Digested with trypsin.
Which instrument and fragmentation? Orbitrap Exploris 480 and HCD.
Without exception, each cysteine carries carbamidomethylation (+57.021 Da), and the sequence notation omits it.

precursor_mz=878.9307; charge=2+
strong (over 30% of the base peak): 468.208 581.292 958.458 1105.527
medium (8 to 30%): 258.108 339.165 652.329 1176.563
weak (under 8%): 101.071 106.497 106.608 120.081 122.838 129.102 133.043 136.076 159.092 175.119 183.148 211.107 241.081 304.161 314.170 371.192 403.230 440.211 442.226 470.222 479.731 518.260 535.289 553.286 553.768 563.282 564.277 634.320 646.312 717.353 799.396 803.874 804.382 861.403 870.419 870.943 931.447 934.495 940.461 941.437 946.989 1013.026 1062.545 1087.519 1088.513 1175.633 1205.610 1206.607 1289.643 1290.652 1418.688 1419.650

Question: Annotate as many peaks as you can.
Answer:
175.12: y1 +R
304.16: y2 +E
403.23: y3 +V
518.26: y4 +D
646.31: y5 +Q
717.35: y6 +A
804.38: y7 +S
861.40: y8 +G
958.46: y9 +P
479.73: y9 2+
1105.53: y10 +F
1176.56: y11 +A
1289.64: y12 +L
1418.69: y13 +E
211.11: b2 +(pyro)-QV
339.17: b3 +Q
468.21: b4 +E
581.29: b5 +L
652.33: b6 +A
799.40: b7 +F
941.44: y9-NH3
1087.52: y10-H2O
563.28: b5-H2O
634.32: b6-H2O
440.21: a4
870.42: precursor-NH3 2+
258.11: int(QE)
314.17: int(ELA)
371.19: int(QEL)
442.23: int(QELA)
101.07: immonium Q
120.08: immonium F
1088.51: y10-H2O 13C
1290.65: y12 13C

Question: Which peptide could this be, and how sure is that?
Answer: (pyro)-QVQELAFPGSAQDVER
Certainty: 0.99
Also possible: nothing close

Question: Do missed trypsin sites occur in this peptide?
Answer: No.

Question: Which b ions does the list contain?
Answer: b2, b3, b4, b5, b6 and b7.

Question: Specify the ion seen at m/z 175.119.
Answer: The m/z 175.119 peak is y1, meaning the last residue (R), charge 1+.

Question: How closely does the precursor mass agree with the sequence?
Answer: Against the calculated m/z of 878.9287, the error is +2.3 ppm.